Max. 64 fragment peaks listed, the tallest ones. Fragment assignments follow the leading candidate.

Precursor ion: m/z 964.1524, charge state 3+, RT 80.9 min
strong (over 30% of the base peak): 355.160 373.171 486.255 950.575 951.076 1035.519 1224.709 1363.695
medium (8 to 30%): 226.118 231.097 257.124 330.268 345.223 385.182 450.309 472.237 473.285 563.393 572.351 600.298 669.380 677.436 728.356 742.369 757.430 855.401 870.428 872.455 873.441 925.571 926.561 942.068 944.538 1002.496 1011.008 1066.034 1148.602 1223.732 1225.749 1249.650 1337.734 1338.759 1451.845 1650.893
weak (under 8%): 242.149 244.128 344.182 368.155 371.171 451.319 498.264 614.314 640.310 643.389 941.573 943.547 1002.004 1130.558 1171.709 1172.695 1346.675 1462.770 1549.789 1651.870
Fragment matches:
* 345.223 = y_3+ +GLR
* 473.285 = y_4+ +Q
* 572.351 = y_5+ +V
* 643.389 = y_6+ +A
* 757.430 = y_7+ +N
* 872.455 = y_8+ +D
* 1035.519 = y_9+ +Y
* 1148.602 = y_10+ +I
* 1249.650 = y_11+ +T
* 1363.695 = y_12+ +N
* 1462.770 = y_13+ +V
* 1549.789 = y_14+ +S
* 1011.008 = y_18++
* 244.128 = b_2+ +[+43.0058]-VT
* 373.171 = b_3+ +E
* 486.255 = b_4+ +L
* 614.314 = b_5+ +Q
* 742.369 = b_6+ +Q
* 870.428 = b_7+ +Q
* 1346.675 = y_12-NH3+
* 1002.004 = y_18-H2O++
* 1002.496 = y_18-NH3++
* 1066.034 = y_19-H2O++
* 1130.558 = y_20-NH3++
* 226.118 = b_2-H2O+
* 355.160 = b_3-H2O+
* 231.097 = TE internal
* 242.149 = LQ internal
* 257.124 = QQ internal
* 344.182 = TEL internal
* 371.171 = PLC[+57.0215] internal
* 385.182 = QQQ internal
* 472.237 = TELQ internal
* 498.264 = LQQQ internal
Peptide candidates:
- [+43.0058]-VTELQQQPLC[+57.0215]TSVNTIYDNAVQGLR (confident, 99%)
Modified residues: carbamylation on the N-terminus and carbamidomethylation on C10; Chemical formula: C122H200N36O43S; Precursor mass error: +2.2 ppm; Share of listed intensity explained: 56%; Bonds covered: 18 of 24; Protein's organism: Homo sapiens; Order not shown by the fragments: V1-T2, P8-T11, G23-R25

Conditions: The sample was taken from Homo sapiens. Proteins were digested with trypsin. Ion dissociation was performed by HCD.